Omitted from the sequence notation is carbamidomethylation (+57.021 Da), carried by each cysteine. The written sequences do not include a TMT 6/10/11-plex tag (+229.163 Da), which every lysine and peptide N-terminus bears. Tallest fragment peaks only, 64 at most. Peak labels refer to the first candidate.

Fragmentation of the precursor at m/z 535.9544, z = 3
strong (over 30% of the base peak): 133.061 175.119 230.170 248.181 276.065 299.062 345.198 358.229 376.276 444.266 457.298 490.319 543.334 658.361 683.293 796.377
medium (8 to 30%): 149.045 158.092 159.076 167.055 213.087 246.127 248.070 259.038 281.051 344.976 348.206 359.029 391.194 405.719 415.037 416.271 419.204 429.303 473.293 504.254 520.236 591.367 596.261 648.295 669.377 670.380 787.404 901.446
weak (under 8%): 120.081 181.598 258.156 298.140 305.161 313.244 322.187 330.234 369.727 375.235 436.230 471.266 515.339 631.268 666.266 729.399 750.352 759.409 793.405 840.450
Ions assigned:
376.276,y1 +K
490.319,y2 +N
591.367,y3 +T
345.198,b1 +D
444.266,b2 +V
543.334,b3 +V
658.361,b4 +D
787.404,b5 +E
901.446,b6 +N
473.293,y2-17
416.271,a2
515.339,a3
759.409,a5
230.170,whole tag
Possible identities:
- DVVDENNTNK (0.99)
Modified residues: only the fixed ones; Theoretical neutral mass: 1604.8412 Da; Bond coverage: 9 of 9; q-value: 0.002; Protein: Neurofibromin (Nf1, P97526); Location: 287-296; Organism: Rattus norvegicus; Precursor neutral mass: 1604.841 Da; Residues whose order the peaks leave open: none

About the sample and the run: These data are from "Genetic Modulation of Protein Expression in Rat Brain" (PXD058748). Source species: Rattus norvegicus. Experimental condition: material: whole brain. enzyme=trypsin. The instrument was Orbitrap Fusion, and the fragmentation method was HCD.